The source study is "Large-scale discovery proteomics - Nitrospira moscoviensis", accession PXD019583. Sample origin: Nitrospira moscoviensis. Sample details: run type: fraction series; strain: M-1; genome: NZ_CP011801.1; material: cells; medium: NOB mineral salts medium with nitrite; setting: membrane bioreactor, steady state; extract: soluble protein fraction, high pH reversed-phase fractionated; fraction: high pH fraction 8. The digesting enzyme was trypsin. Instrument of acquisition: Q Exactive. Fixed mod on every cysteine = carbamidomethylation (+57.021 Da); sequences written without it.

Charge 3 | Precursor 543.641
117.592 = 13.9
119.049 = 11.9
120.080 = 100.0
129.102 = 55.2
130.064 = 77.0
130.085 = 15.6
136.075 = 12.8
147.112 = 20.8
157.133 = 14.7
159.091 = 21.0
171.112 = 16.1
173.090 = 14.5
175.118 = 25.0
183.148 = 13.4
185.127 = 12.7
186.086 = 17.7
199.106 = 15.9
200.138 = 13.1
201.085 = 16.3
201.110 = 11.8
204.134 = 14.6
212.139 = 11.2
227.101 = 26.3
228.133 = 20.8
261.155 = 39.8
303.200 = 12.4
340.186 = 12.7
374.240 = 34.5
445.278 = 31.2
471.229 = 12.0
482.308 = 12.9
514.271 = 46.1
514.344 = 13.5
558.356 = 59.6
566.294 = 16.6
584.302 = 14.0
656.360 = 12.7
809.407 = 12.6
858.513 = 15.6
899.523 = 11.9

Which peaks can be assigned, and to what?
Imm-F 120.080 | y1-H2O 129.102 | y1-NH3 130.085 | y1 147.112 | internal LA-CO 157.133 | b2 171.112 | internal LA 185.127 | internal AN 186.086 | a3 200.138 | y2 204.134 | b3 228.133 | y3 261.155 | y4 374.240 | y5 445.278 | y6 558.356 | b7-NH3 566.294 | y9 899.523

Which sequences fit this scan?
LGGAANVFNNILALGGK (very strong, 99%)

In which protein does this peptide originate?
D-beta-D-heptose 7-phosphate kinase, domain I of bifunctional protein HldE (rfaEa, A0A0K2GFG7), residues 67 to 83.

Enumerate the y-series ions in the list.
y1, y2, y3, y4, y5, y6 and y9.

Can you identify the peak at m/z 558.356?
m/z 558.356 is assigned as y6, that is, the last 6 residues (LALGGK), charge 1+.